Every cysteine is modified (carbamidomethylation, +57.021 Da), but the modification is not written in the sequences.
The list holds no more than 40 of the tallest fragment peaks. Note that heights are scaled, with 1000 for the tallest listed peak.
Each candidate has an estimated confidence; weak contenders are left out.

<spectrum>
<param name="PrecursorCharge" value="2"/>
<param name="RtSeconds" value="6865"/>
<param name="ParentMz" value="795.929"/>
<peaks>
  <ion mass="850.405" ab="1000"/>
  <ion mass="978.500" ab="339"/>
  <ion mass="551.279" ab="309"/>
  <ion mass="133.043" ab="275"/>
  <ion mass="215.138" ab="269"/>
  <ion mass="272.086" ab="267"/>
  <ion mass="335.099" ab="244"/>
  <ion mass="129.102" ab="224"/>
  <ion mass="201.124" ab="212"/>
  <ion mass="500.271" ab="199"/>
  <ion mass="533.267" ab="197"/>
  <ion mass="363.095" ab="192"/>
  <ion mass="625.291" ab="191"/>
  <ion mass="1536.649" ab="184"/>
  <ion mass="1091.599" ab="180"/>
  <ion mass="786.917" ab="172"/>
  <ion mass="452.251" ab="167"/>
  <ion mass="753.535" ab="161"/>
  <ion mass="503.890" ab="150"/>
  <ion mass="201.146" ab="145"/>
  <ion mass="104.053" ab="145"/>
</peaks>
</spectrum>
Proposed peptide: ISVEALKPSDTFQR
Confidence: 90%
PTMs: none
Molecular formula: C70H115N19O23
Theoretical neutral mass: 1589.8413 Da
Protein match: Glycine cleavage system P protein (LOC112293875, A9RLL8)
Observed mass: 1589.843 Da
Specificity: one end was not made by the enzyme
Annotation: b2 = 201.124, b5 = 500.271, precursor-18(2+) = 786.917, y7 = 850.405, y8 = 978.500

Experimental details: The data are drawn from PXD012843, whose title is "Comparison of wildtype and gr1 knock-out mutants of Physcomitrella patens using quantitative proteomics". Organism(s): Physcomitrium patens. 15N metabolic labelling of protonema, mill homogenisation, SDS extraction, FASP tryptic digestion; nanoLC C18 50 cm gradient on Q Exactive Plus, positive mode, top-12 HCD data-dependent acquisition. Sample conditions: material: protonema; treatment: low light; mixed genotypes: wild type background (plastid roGFP2 sensor line) and gr1 knockout. Digest: trypsin. The spectra were recorded with HCD fragmentation.